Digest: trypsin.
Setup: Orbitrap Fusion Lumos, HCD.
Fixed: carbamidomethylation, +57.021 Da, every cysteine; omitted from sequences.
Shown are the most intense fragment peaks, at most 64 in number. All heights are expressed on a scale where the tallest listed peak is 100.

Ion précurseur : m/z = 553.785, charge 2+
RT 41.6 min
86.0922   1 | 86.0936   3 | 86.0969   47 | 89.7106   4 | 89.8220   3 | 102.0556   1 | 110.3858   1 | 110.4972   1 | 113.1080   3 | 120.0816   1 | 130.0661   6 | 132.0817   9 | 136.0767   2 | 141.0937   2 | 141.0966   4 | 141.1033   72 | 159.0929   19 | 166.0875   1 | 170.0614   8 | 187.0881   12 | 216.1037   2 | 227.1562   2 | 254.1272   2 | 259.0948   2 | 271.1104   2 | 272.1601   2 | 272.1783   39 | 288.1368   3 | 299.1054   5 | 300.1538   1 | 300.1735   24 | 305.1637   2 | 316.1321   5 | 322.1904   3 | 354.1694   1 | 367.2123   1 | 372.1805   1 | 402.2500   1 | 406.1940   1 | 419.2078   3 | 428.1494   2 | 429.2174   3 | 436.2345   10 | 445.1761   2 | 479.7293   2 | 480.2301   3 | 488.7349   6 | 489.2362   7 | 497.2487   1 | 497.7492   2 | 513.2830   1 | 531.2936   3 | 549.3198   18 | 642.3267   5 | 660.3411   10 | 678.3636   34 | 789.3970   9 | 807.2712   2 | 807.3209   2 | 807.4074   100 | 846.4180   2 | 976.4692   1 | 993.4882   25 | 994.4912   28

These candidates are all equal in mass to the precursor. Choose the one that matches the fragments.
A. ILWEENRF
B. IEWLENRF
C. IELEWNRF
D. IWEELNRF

Which one? D, IWEELNRF. Matches among the b and y ions: 5 for A, 7 for B, 5 for C and 10 for D.

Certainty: near certain
Fragment assignments: 807.4074 = y6+, 86.0969 = immonium L/I, 272.1783 = a2+, 678.3636 = y5+, 994.4912 = y7+ 13C, 993.4882 = y7+, 300.1735 = b2+, 159.0929 = immonium W, 549.3198 = y4+, 436.2345 = y3+, 789.3970 = y6-H2O+, 488.7349 = y7-NH3++, 316.1321 = int(WE), 288.1368 = int(WE-CO), 322.1904 = y2+, 429.2174 = b3+, 419.2078 = y3-NH3+, 259.0948 = int(EE), 445.1761 = int(WEE), 305.1637 = y2-NH3+, 102.0556 = immonium E, 120.0816 = immonium F, 497.2487 = y7++, 513.2830 = int(ELNR), 372.1805 = int(EEL), 166.0875 = y1+, 354.1694 = int(EEL-H2O), 976.4692 = y7-NH3+